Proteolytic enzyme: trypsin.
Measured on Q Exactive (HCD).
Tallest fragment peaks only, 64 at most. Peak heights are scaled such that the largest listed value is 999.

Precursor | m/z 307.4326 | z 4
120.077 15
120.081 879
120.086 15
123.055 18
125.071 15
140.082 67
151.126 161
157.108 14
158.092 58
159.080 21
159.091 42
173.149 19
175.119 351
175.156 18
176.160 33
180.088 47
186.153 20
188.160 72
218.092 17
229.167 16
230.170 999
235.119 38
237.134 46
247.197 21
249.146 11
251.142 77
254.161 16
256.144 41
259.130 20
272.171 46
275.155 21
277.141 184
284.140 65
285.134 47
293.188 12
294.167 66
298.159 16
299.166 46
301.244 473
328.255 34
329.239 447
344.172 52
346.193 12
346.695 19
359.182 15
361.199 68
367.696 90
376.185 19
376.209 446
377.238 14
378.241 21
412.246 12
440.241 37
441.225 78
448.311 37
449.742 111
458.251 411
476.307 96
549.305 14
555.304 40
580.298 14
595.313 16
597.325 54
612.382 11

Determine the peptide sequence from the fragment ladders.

The precursor at m/z 307.4326 with charge 4+ has a neutral mass of 1225.701 Da.

For the y series, read from the C-terminus and start from water plus a proton (19.018):
y1 175.119: +156.101 = R
y2 361.199: +186.080 = W
y3 458.251: +97.052 = P
The last y ion falls 768.46 short of MH+, which corresponds to an open gap

The b ladder begins at 1.007 (a proton) and is read from the N-terminus:
b1 329.239: +328.232 = V with the terminal +229.16
b2 476.307: +147.068 = F

Joining the ladders at b 476.307 and y 458.251: 293.16 = tentatively H + R, order unknown

Reading, N- to C-terminus: [+229.1629]-VF<gap 293.16>PWR (unresolved stretches are given as masses).

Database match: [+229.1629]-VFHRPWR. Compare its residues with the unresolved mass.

HR weighs 293.160, for the gap of 293.16.
Calculated mass 1225.704 Da; observed 1225.701 Da.

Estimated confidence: 98%
Fragment annotation: imm(F) 120.081; y1-H2O 157.108; y1-NH3 158.092; imm(W) 159.091; y1 175.119; whole tag 230.170; y5 3+ 251.142; internal RP 254.161; internal PW-CO 256.144; internal PW 284.140; internal FH 285.134; internal HR 294.167; y4-NH3 2+ 299.166; a1 301.244; b1 329.239; y2-NH3 344.172; y2 361.199; y5-NH3 2+ 367.696; y5 2+ 376.209; y3-H2O 440.241; y3-NH3 441.225; a2 448.311; y6 2+ 449.742; y3 458.251; b2 476.307; y4-NH3 597.325